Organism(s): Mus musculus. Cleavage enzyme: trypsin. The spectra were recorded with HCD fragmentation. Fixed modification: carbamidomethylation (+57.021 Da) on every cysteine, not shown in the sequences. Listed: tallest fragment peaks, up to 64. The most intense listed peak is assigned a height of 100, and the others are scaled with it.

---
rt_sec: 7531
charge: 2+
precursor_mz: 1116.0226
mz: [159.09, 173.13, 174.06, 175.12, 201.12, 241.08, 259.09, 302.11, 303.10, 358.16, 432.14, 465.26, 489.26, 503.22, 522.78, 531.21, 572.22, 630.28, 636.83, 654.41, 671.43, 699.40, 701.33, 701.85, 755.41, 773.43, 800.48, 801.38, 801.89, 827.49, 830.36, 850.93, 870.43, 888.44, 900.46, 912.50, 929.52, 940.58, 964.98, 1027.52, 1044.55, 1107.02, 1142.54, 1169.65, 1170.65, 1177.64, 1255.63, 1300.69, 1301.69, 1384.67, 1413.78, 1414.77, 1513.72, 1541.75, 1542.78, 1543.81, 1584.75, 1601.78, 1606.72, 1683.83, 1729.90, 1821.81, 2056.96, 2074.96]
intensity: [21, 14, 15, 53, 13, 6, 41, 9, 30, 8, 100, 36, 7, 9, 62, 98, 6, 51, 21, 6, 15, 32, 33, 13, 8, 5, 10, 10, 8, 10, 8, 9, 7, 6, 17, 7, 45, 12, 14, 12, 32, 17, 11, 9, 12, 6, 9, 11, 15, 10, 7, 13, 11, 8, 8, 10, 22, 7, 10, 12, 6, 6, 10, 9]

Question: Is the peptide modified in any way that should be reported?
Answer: Yes, it is modified: acetylation on the N-terminus.

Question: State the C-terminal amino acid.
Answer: It is arginine (R).

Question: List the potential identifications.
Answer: [Acetyl]-MEEVVAEELDDEEQLVRR, 90%

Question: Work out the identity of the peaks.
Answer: b(1) = 174.06; y(1) = 175.12; int EE-H2O = 241.08; int EE = 259.09; b(2) = 303.10; int EEV = 358.16; b(3) = 432.14; a(4) = 503.22; b(4) = 531.21; b(5) = 630.28; y(10) 2+ = 636.83; y(5)-NH3 = 654.41; y(5) = 671.43; y(6) = 800.48; b(7) = 830.36; y(14) 2+ = 850.93; y(15) 2+ = 900.46; y(7)-NH3 = 912.50; y(7) = 929.52; y(16) 2+ = 964.98; y(8)-NH3 = 1027.52; y(8) = 1044.55; precursor-H2O 2+ = 1107.02; y(9)-NH3 = 1142.54; y(10)-NH3 = 1255.63; y(11)-NH3 = 1384.67; y(12)-NH3 = 1513.72; y(13)-NH3 = 1584.75; y(13) = 1601.78; y(14)-NH3 = 1683.83